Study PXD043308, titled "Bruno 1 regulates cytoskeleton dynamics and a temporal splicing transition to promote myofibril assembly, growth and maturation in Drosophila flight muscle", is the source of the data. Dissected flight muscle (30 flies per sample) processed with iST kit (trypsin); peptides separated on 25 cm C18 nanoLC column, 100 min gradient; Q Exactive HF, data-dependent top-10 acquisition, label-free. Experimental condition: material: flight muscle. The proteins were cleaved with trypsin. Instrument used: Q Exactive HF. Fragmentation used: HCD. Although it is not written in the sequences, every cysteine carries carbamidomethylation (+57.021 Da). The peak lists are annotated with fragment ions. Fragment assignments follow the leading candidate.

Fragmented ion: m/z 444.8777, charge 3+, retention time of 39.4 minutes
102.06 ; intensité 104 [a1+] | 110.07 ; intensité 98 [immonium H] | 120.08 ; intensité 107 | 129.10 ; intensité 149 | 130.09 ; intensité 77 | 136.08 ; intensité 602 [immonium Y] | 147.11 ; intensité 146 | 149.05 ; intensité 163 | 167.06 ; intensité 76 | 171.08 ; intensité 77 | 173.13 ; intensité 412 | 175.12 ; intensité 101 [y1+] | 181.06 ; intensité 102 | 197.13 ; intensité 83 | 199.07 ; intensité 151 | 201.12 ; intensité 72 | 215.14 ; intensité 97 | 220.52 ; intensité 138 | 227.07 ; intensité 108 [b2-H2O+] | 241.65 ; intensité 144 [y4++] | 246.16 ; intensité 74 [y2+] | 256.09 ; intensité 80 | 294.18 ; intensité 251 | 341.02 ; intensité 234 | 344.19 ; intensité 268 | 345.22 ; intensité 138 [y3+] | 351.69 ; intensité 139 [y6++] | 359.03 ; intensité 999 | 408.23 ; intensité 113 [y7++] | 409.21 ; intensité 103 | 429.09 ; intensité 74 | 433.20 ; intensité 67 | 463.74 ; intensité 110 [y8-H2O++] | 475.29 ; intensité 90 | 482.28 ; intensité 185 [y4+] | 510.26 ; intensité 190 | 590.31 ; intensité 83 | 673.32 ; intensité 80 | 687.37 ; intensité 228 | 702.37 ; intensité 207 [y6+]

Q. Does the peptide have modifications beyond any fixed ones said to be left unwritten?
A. Negative.

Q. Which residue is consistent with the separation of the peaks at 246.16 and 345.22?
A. Difference 99.06, in line with valine (V) (residue mass 99.07).

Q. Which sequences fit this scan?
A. EDGSELGYHVAR
Conf.: firm
Not ruled out: none found

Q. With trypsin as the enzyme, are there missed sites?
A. Missed cleavages: none.

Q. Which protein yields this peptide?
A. Large ribosomal subunit protein mL49 (mRpL49, Q9VYI3), residues 88 to 99.

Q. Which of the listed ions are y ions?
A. y1, y2, y3, y4, y6 and y7.

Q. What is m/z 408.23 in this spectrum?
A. The peak at m/z 408.23 belongs to y7++, i.e. the last 7 residues (LGYHVAR), charge 2+.